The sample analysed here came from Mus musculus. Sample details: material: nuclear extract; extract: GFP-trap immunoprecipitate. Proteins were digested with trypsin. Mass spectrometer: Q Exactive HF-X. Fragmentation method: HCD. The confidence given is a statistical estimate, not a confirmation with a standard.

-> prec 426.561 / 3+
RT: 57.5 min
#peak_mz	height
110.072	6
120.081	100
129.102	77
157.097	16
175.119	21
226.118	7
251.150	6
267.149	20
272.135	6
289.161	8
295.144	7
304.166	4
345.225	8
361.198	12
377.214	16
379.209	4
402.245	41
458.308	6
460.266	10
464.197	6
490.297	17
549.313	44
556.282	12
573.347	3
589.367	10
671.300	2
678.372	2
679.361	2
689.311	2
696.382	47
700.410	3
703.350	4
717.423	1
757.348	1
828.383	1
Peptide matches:
#1 QMFGPQVLTTR	99%
Modifications: none
Chemical formula: C56H92N16O16S
Intensity explained: 33%
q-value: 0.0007
Stretches of unproven order: Q1-G4
Annotation:
imm F: 120.08
y1: 175.12
y3: 377.21
b4: 464.20
y4: 490.30
y5: 589.37
b6-H2O: 671.30
b6: 689.31
y6: 717.42
Likely interfering peptide: GVFFLNR, 2+, precursor 426.74. Ions: b2 157.10, y2 289.16, b3 304.17, y3 402.25, y4 549.31, y5 696.38